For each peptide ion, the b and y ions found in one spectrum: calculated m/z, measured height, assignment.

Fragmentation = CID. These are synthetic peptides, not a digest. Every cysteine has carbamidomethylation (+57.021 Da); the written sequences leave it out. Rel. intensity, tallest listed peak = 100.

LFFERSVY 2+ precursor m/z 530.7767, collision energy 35
182.081 | 43 <y1> / 261.160 | 32 <b2> / 262.645 | 7 <y4^2> / 281.150 | 3 <y2> / 368.182 | 4 <y3>
390.706 | 5 <b6^2> / 400.701 | 11 <y6^2> / 408.228 | 5 <b3> / 440.240 | 71 <b7^2> / 474.235 | 21 <y7^2>
524.283 | 9 <y4> / 653.325 | 16 <y5> / 693.372 | 9 <b5> / 780.404 | 7 <b6> / 800.394 | 100 <y6>
879.472 | 87 <b7> / 947.462 | 5 <y7>

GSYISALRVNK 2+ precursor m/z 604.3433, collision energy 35
261.156 | 6 <y2> / 308.124 | 15 <b3> / 350.727 | 2 <y6^2> / 360.224 | 6 <y3> / 394.243 | 7 <y7^2>
421.208 | 6 <b4> / 450.785 | 29 <y8^2> / 508.240 | 4 <b5> / 516.325 | 19 <y4> / 531.291 | 2 <b10^2>
532.317 | 24 <y9^2> / 575.833 | 7 <y10^2> / 579.277 | 3 <b6> / 629.409 | 22 <y5> / 692.361 | 1 <b7>
700.446 | 31 <y6> / 787.478 | 100 <y7> / 848.462 | 10 <b8> / 900.562 | 18 <y8> / 947.531 | 12 <b9>
1061.574 | 10 <b10> / 1063.626 | 2 <y9>

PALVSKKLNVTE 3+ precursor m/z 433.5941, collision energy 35
148.060 | 46 <y1> / 169.097 | 28 <b2> / 249.108 | 38 <y2> / 282.181 | 36 <b3> / 348.177 | 3 <y3>
352.203 | 4 <y6^2> / 362.739 | 4 <b7^2> / 381.250 | 26 <b4> / 416.250 | 36 <y7^2> / 419.281 | 24 <b8^2>
459.766 | 3 <y8^2> / 462.219 | 5 <y4> / 468.282 | 13 <b5> / 476.303 | 8 <b9^2> / 509.301 | 22 <y9^2>
525.837 | 70 <b10^2> / 565.843 | 43 <y10^2> / 575.304 | 4 <y5> / 576.361 | 100 <b11^2> / 596.377 | 4 <b6>
601.361 | 57 <y11^2> / 703.398 | 5 <y6> / 724.472 | 1 <b7> / 837.556 | 1 <b8>

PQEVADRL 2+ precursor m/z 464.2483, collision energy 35
226.119 | 46 <b2> / 287.171 | 1 <y5^2> / 288.203 | 16 <y2> / 355.161 | 27 <b3> / 398.701 | 27 <b7^2>
403.230 | 7 <y3> / 415.722 | 7 <y7^2> / 454.230 | 11 <b4> / 474.267 | 25 <y4> / 525.267 | 2 <b5>
573.336 | 35 <y5> / 640.294 | 9 <b6> / 702.378 | 100 <y6> / 830.437 | 11 <y7>

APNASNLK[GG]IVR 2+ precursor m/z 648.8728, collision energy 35
274.187 | 17 <y2> / 283.140 | 12 <b3> / 354.177 | 13 <b4> / 371.750 | 3 <y5^2> / 387.271 | 33 <y3>
428.772 | 2 <y6^2> / 441.209 | 5 <b5> / 455.741 | 2 <b8^2> / 472.288 | 7 <y7^2> / 507.806 | 7 <y8^2>
512.283 | 1 <b9^2> / 555.252 | 12 <b6> / 561.817 | 6 <b10^2> / 564.828 | 31 <y9^2> / 613.354 | 100 <y10^2>
629.409 | 39 <y4> / 668.336 | 7 <b7> / 742.493 | 24 <y5> / 856.536 | 32 <y6> / 910.474 | 17 <b8>
943.568 | 64 <y7> / 1014.605 | 25 <y8> / 1023.558 | 11 <b9> / 1122.627 | 20 <b10> / 1128.648 | 21 <y9>

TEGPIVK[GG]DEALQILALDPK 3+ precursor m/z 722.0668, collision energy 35
231.098 | 6 <b2> / 244.166 | 35 <y2> / 272.160 | 3 <y5^2> / 288.119 | 5 <b3> / 328.703 | 3 <y6^2>
359.193 | 35 <y3> / 385.172 | 5 <b4> / 420.235 | 2 <b7^2> / 449.274 | 4 <y8^2> / 472.277 | 21 <y4>
477.748 | 2 <b8^2> / 498.256 | 13 <b5> / 505.816 | 10 <y9^2> / 541.334 | 6 <y10^2> / 542.269 | 6 <b9^2>
543.314 | 44 <y5> / 577.788 | 12 <b10^2> / 597.324 | 24 <b6> / 605.856 | 7 <y11^2> / 634.330 | 22 <b11^2>
656.398 | 75 <y6> / 663.369 | 17 <y12^2> / 698.359 | 38 <b12^2> / 754.901 | 43 <b13^2> / 769.482 | 41 <y7>
784.438 | 28 <y13^2> / 811.443 | 35 <b14^2> / 833.972 | 14 <y14^2> / 839.462 | 17 <b7> / 846.962 | 41 <b15^2>
890.514 | 10 <y15^2> / 897.540 | 35 <y8> / 903.504 | 49 <b16^2> / 939.041 | 28 <y16^2> / 954.489 | 7 <b8>
961.017 | 65 <b17^2> / 967.552 | 100 <y17^2> / 1009.544 | 9 <b18^2> / 1010.624 | 10 <y9> / 1081.662 | 4 <y10>
1083.532 | 5 <b9> / 1154.569 | 8 <b10> / 1210.704 | 2 <y11> / 1267.653 | 6 <b11> / 1325.731 | 1 <y12>
1508.796 | 1 <b13>